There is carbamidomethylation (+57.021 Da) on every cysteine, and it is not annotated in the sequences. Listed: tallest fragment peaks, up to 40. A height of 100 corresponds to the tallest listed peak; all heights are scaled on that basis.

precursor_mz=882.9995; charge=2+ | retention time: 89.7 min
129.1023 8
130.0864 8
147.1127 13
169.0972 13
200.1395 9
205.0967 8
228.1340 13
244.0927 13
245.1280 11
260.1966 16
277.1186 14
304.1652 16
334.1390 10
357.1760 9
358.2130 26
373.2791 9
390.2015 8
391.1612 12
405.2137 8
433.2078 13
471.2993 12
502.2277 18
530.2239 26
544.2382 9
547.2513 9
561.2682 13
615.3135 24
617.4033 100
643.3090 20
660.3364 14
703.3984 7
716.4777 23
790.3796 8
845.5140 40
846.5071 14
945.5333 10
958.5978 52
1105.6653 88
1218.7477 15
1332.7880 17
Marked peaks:
mz,ion
147.1127,y1
260.1966,y2
373.2791,y3
617.4033,y5
845.5140,y7
958.5978,y8
1105.6653,y9
1218.7477,y10
1332.7880,y11
304.1652,b3
433.2078,b4
547.2513,b5
660.3364,b6
130.0864,y1-NH3
530.2239,b5-NH3
643.3090,b6-NH3
790.3796,b7-NH3
129.1023,a2
405.2137,a4
200.1395,NL-CO internal
205.0967,GF internal
228.1340,NL internal
244.0927,EN internal
245.1280,PF internal
277.1186,FE internal
334.1390,GFE internal
357.1760,ENL internal
358.2130,PFL internal
390.2015,FIE internal
391.1612,FEN internal
471.2993,PFLI internal
First choice: VGFENLFIEVPFLIK (very high)
Modifications: none
Elemental formula: C88H133N17O21
Calculated monoisotopic mass: 1763.9862 Da
Error: -1.0 ppm
Share of listed intensity explained: 83%
Cleavages seen: 10 of 14
From protein: Eukaryotic translation initiation factor 3 subunit H (PSYICH_LOCUS9607, A0A9P0GB65)
Protein positions: 184-198
Protein's organism: Psylliodes chrysocephalus
Measured neutral mass: 1763.984 Da

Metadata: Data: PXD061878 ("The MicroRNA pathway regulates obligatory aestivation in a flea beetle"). The specimen is from Psylliodes chrysocephalus. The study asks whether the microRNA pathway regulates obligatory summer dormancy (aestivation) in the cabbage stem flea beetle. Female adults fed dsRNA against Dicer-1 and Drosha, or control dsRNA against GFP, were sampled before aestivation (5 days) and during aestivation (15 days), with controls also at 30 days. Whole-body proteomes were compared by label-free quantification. Recorded for this sample: material: whole body, adult females (pool of 4). Digestion of the proteins employed trypsin. Fragmentation: HCD; instrument: Q Exactive.